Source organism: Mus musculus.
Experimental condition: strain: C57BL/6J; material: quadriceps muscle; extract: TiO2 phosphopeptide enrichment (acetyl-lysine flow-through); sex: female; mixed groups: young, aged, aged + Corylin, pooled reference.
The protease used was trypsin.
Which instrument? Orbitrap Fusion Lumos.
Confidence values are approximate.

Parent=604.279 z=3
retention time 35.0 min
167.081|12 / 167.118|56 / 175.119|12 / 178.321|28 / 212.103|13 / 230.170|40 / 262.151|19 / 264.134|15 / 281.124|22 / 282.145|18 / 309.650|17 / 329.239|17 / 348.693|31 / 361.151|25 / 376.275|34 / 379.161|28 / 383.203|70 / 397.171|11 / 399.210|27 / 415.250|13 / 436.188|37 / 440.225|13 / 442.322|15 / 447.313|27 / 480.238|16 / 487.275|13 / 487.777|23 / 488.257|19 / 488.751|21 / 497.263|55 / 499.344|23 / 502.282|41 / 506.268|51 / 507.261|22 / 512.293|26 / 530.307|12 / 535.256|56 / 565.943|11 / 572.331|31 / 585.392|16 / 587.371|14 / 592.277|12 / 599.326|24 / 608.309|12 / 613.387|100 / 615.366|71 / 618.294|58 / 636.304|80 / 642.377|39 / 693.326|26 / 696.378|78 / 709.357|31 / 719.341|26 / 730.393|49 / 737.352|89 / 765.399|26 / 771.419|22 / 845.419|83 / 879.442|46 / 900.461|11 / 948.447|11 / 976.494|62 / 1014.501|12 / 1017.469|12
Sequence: (tmt)-GC(mmts)VTTPNS(ph)PSLHSR (prob. 99%)
PTMs: a TMT 6/10/11-plex tag on the N-terminus, methylthio (MMTS) blocking on C2 and phosphorylation on S8 | Molecular formula: C68[13C]4H121N21[15N]O26PS2 | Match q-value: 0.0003 | Neutral mass: 1809.815 Da | Order taken from the database: G1-C2, P6-N7
Peak identities: 175.119 [y1], 262.151 [y2], 399.210 [y3], 512.293 [y4], 599.326 [y5], 696.378 [y6], 348.693 [y6^2], 436.188 [b2], 535.256 [b3], 636.304 [b4], 737.352 [b5], 948.447 [b7], 765.399 [y7-H3PO4], 383.203 [y7-H3PO4^2], 879.442 [y8-H3PO4], 440.225 [y8-H3PO4^2], 976.494 [y9-H3PO4], 488.751 [y9-H3PO4^2], 618.294 [b4-H2O], 719.341 [b5-H2O], 1017.469 [b8-H3PO4], 507.261 [a3], 608.309 [a4], 709.357 [a5], 212.103 [int. PN], 230.170 [whole tag]